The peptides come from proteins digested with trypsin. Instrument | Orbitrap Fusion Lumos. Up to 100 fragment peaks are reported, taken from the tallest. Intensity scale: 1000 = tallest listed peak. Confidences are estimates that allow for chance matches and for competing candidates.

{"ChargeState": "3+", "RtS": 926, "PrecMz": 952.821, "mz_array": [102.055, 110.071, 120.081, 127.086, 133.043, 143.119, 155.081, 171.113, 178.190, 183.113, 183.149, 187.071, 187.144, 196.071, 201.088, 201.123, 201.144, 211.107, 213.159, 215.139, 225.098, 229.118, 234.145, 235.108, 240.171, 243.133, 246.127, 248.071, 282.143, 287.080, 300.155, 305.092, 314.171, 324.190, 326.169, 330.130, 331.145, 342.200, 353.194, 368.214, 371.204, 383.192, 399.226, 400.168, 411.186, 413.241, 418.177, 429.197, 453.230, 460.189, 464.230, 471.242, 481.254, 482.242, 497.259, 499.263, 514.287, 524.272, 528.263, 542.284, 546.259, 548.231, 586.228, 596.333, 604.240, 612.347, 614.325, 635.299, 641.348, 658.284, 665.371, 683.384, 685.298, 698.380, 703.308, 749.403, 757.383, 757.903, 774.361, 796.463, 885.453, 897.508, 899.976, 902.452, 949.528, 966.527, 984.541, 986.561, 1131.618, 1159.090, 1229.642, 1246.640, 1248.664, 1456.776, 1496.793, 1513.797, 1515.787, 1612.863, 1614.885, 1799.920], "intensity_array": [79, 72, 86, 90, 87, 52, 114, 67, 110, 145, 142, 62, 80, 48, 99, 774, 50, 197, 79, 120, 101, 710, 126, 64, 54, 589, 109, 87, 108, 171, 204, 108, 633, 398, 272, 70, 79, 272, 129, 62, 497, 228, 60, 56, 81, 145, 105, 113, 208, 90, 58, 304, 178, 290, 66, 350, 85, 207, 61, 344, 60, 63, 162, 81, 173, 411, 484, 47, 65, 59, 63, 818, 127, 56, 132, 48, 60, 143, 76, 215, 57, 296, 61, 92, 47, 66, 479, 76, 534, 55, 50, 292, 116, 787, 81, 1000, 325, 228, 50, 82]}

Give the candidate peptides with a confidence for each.
EVLEAVGSC[Carbamidomethyl]LGEVGPIDFSTIAIQHSK
Reliability: firm

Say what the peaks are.
- 1513.797: y_14
- 683.384: y_6
- 1456.776: y_13
- 201.123: a_2
- 229.118: b_2
- 314.171: internal-LEA
- 243.133: internal-LE
- 1131.618: y_10
- 371.204: y_3
- 984.541: y_9
- 612.347: y_5
- 324.190: b_3-H2O
- 499.263: y_4
- 542.284: b_5
- 471.242: b_4
- 897.508: y_8
- 1246.640: y_11
- 482.242: y_4-NH3
- 326.169: internal-PID
- 342.200: b_3
- 383.192: internal-EVGP
- 1612.863: y_15
- 796.463: y_7
- 453.230: b_4-H2O
- 524.272: b_5-H2O
- 300.155: internal-EAV
- 211.107: b_2-H2O
- 481.254: y_4-H2O
- 287.080: internal-GSC[Carbamidomethyl]-H2O
- 413.241: internal-VLEA
- 353.194: y_3-H2O
- 234.145: y_2
- 215.139: internal-TI
- 155.081: internal-GP
- 282.143: internal-EAV-H2O
- 305.092: internal-GSC[Carbamidomethyl]
- 418.177: internal-GSC[Carbamidomethyl]L
- 225.098: internal-HS
- 201.088: internal-EA
- 127.086: internal-GP-CO
- 460.189: internal-C[Carbamidomethyl]LGE
- 133.043: imm C(cam)
- 248.071: internal-SC[Carbamidomethyl]
- 120.081: imm F
- 514.287: a_5
- 1496.793: y_14-NH3
- 187.144: internal-TI-CO
- 102.055: a_1
- 331.145: internal-C[Carbamidomethyl]LG
- 213.159: internal-VL
- 110.071: imm H
- 171.113: internal-AV
- 966.527: y_9-H2O
- 641.348: b_6
- 235.108: internal-FS
- 665.371: y_6-H2O
- 187.071: internal-GE
- 899.976: y_17^2+
- 399.226: internal-LGEV
- 698.380: b_7
- 143.119: internal-AV-CO